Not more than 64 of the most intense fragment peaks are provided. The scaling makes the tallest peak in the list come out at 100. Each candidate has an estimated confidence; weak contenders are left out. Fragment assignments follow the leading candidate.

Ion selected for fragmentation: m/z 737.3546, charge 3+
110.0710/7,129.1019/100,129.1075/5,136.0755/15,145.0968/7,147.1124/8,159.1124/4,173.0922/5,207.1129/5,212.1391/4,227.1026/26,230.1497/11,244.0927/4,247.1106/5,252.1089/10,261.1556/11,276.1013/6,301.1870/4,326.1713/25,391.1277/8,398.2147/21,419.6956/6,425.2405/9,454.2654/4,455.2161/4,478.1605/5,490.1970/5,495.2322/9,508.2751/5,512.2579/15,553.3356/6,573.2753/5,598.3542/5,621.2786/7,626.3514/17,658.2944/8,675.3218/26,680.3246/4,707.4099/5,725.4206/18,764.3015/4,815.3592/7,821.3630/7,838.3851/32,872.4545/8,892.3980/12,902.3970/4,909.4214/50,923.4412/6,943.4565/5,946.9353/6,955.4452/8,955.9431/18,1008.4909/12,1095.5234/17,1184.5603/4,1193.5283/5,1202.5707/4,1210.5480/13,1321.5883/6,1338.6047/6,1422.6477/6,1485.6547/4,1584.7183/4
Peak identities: 110.0710 = H immonium, 129.1019 = y1-H2O, 136.0755 = Y immonium, 145.0968 = a2, 147.1124 = y1, 173.0922 = b2, 212.1391 = TK-H2O internal, 227.1026 = PE internal, 230.1497 = TK internal, 244.0927 = QD internal, 247.1106 = VM[Oxidation] internal, 252.1089 = NH internal, 261.1556 = y2, 276.1013 = M[Oxidation]Q internal, 301.1870 = b3, 326.1713 = PEV internal, 391.1277 = M[Oxidation]QD internal, 398.2147 = y3, 419.6956 = y6++, 425.2405 = PEVV internal, 454.2654 = KPEV internal, 455.2161 = y7++, 478.1605 = M[Oxidation]QDS internal, 490.1970 = VM[Oxidation]QD internal, 495.2322 = y4-NH3, 512.2579 = y4, 598.3542 = a6, 626.3514 = b6, 658.2944 = y5-NH3, 675.3218 = y5, 707.4099 = b7-H2O, 725.4206 = b7, 821.3630 = y6-NH3, 838.3851 = y6, 872.4545 = b8, 892.3980 = y7-NH3, 909.4214 = y7, 923.4412 = y16-CH4SO++, 946.9353 = y16-NH3++, 955.4452 = y16++, 1008.4909 = y8, 1095.5234 = y9, 1184.5603 = b11-H2O, 1193.5283 = y10-NH3, 1202.5707 = b11, 1210.5480 = y10, 1321.5883 = y11-NH3, 1338.6047 = y11, 1485.6547 = y12, 1584.7183 = y13
ID: ATKPEVVM[Oxidation]QDSVAYYNHNK - confident, 99%
Theoretical neutral mass: 2209.0474 Da
Error: -2.4 ppm
Share of listed intensity explained: 88%
Bond coverage: 15 of 18

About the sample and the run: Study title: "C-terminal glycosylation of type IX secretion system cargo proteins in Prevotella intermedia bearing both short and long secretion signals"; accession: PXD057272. The biological source of the sample is Prevotella intermedia ATCC 25611 = DSM 20706. The sample: strain: ATCC 25611; medium: brain-heart infusion and tryptic soy broth with hemin, vitamin K and cysteine; time: 24 h growth. The sample was digested using trypsin. Spectrometer: Orbitrap Fusion Lumos.